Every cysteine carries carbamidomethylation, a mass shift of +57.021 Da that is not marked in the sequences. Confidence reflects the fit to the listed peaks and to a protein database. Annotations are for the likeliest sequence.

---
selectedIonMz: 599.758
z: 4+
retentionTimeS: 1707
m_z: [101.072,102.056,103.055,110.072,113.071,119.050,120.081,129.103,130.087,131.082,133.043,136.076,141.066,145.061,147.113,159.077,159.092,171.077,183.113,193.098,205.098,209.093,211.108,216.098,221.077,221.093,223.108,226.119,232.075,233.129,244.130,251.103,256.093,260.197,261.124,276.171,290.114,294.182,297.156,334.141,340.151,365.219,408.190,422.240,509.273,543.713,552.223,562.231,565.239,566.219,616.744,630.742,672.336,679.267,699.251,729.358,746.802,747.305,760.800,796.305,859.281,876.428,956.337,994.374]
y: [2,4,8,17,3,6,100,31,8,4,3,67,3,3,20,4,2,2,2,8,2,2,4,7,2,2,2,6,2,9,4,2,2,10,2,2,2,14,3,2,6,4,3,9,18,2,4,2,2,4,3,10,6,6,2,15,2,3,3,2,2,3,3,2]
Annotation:
147.11	y1 +K
294.18	y2 +F
365.22	y3 +A
183.11	y3^2
422.24	y4 +G
509.27	y5 +S
672.34	y6 +Y
729.36	y7 +G
876.43	y8 +F
159.08	b2 +GT
562.23	b5 +DKC
994.37	b9
566.22	b10^2 +H
630.74	b11^2 +E
679.27	b12^2 +P
760.80	b13^2 +Y
129.10	y1-H2O
130.09	y1-NH3
276.17	y2-H2O
141.07	b2-H2O
256.09	b3-H2O
131.08	a2
145.06	SG internal
193.10	GY-CO internal
205.10	FG internal
216.10	SGA internal
221.09	GY internal
223.11	YS-CO internal
232.08	CA internal
233.13	PY-CO internal
244.13	DK internal
251.10	YS internal
261.12	PY internal
408.19	PYF internal
102.06	E immonium
110.07	H immonium
120.08	F immonium
133.04	C(cam) immonium
136.08	Y immonium
Match: GTDKCACSNHEPYFGYSGAFK, very high, 99%
Theoretical neutral mass: 2394.9998 Da
Matched intensity: 83%
Bonds covered: 14 of 20

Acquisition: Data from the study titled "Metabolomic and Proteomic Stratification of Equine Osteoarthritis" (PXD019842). The sample derives from Equus caballus. Enzyme used for proteolysis: trypsin. The peptides were measured on Q Exactive.